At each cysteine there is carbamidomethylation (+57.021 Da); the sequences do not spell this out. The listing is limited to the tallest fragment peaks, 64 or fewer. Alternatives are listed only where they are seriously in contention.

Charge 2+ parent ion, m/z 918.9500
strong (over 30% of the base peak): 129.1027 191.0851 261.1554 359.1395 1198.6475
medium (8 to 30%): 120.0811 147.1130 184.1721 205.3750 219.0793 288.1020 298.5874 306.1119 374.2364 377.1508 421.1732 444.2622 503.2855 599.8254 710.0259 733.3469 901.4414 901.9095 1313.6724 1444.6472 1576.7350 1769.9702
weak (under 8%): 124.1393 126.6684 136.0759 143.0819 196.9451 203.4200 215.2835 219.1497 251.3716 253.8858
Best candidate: SMSAFDPLKNQDEINK (confidence 99%)
Chemical formula: C78H125N21O28S
Calculated mass: 1835.8724 Da
Intensity explained: 71%
Bond coverage: 9 of 15
Protein's organism: Homo sapiens
Residues the ladder does not order: S1-M2, P7-D12
Labelled peaks:
m/z 1198.6475: y10
m/z 261.1554: y2
m/z 129.1027: y1-H2O
m/z 359.1395: b4-H2O
m/z 191.0851: a2
m/z 288.1020: b3-H2O
m/z 599.8254: y10++
m/z 421.1732: int(SAFD)
m/z 503.2855: y4
m/z 306.1119: b3
m/z 147.1130: y1
m/z 1313.6724: y11
m/z 1576.7350: b14
m/z 377.1508: b4
m/z 374.2364: y3
m/z 120.0811: imm(F)
m/z 219.0793: b2

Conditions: In terms of species, the sample is from Homo sapiens. Spectra were acquired by HCD fragmentation.